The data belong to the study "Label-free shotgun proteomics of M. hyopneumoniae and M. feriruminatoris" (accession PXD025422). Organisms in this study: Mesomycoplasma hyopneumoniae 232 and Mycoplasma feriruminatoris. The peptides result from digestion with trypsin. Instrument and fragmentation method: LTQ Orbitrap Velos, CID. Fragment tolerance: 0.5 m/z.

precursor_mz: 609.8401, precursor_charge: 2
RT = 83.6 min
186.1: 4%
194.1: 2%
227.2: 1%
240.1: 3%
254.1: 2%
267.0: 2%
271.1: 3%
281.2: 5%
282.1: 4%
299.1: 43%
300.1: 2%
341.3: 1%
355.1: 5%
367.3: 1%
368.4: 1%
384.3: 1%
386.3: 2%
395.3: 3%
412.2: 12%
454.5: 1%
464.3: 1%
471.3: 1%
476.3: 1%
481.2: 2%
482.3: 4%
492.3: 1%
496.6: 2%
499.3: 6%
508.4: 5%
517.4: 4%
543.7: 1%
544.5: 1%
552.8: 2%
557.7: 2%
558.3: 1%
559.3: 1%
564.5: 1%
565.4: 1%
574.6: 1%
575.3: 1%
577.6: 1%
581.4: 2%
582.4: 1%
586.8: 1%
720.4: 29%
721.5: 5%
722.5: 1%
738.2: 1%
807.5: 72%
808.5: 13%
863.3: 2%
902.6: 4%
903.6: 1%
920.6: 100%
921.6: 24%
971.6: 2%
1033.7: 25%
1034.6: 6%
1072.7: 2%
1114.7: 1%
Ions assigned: 720.4: y6; 807.5: y7; 920.6: y8; 1033.7: y9; 517.4: y9++; 186.1: b2; 299.1: b3; 412.2: b4; 499.3: b5; 902.6: y8-H2O; 508.4: y9-H2O++; 281.2: b3-H2O; 395.3: b4-NH3; 481.2: b5-H2O; 482.3: b5-NH3; 271.1: a3; 721.5: y6 isotope; 808.5: y7 isotope; 903.6: y8-H2O isotope; 921.6: y8 isotope; 1034.6: y9 isotope
Best match: NAILSPFDLTK (near certain)
Molecular formula: C56H91N13O17; Matched intensity: 85%; Bond coverage: 4 of 10; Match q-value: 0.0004; Protein match: Surface lipoprotein (p65, Q5ZZN0); Protein's organism: Mesomycoplasma hyopneumoniae; Order not shown by the fragments: N1-A2, P6-K11